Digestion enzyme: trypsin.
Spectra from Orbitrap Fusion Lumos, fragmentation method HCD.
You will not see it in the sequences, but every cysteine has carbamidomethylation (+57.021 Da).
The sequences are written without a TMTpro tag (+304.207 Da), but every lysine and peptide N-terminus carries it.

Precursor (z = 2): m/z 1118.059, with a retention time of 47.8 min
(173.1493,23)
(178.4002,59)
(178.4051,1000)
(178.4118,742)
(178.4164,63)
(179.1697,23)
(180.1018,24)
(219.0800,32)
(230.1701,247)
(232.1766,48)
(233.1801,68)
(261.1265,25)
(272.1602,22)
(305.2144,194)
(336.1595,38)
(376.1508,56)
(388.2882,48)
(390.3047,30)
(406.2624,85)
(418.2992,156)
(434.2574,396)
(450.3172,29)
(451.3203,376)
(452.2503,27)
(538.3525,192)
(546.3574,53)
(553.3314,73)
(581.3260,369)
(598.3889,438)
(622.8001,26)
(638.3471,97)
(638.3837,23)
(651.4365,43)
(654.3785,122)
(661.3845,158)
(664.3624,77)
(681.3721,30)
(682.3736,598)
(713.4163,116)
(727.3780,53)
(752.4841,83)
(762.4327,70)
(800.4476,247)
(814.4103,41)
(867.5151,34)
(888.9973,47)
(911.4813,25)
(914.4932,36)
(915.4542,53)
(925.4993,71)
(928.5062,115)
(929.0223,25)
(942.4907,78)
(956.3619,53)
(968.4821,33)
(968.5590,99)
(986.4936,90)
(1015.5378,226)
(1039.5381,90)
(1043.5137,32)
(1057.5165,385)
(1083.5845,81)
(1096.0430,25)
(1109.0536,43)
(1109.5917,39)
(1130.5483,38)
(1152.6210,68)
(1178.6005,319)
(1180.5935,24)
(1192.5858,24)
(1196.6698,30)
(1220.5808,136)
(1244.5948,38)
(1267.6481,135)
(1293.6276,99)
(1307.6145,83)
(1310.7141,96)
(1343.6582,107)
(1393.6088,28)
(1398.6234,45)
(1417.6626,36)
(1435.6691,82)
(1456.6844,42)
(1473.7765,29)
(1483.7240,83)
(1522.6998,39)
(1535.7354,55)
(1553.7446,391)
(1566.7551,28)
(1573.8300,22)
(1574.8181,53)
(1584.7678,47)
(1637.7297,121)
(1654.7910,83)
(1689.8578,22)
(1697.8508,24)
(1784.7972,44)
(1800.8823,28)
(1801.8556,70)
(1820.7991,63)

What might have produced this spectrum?
EFTPYDYSQSDFK (confidence 0.99)

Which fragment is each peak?
682.3736 is b3 | 598.3889 is y2 | 434.2574 is b1 | 1553.7446 is y10 | 1057.5165 is b6 | 451.3203 is y1 | 581.3260 is b2 | 1178.6005 is y7 | 800.4476 is y4 | 1015.5378 is y6 | 305.2144 is intact tag | 1220.5808 is b7 | 654.3785 is a3 | 1637.7297 is b11 | 713.4163 is y3 | 928.5062 is y5 | 1293.6276 is y8 | 406.2624 is a1 | 1307.6145 is b8 | 1654.7910 is y11 | 1435.6691 is b9 | 942.4907 is b5 | 664.3624 is b3-18 | 553.3314 is a2 | 1801.8556 is y12 | 376.1508 is int(PYD) | 1535.7354 is y10-18 | 1784.7972 is b12 | 1109.0536 is precursor-18^2+ | 1456.6844 is y9 | 1522.6998 is b10 | 1417.6626 is b9-18 | 914.4932 is a5 | 911.4813 is y5-17 | 1192.5858 is a7
Probably co-isolated: LQDTYNLDTDTISK, charge 2, m/z 1118.11; its peaks: 538.3525 is y2 | 546.3574 is b2 | 651.4365 is y3 | 661.3845 is b3 | 752.4841 is y4 | 762.4327 is b4 | 867.5151 is y5 | 925.4993 is b5 | 968.5590 is y6 | 1039.5381 is b6 | 1083.5845 is y7 | 1152.6210 is b7 | 1196.6698 is y8 | 1267.6481 is b8 | 1310.7141 is y9 | 1473.7765 is y10 | 1483.7240 is b10 | 1574.8181 is y11 | 1584.7678 is b11 | 1689.8578 is y12 | 1697.8508 is b12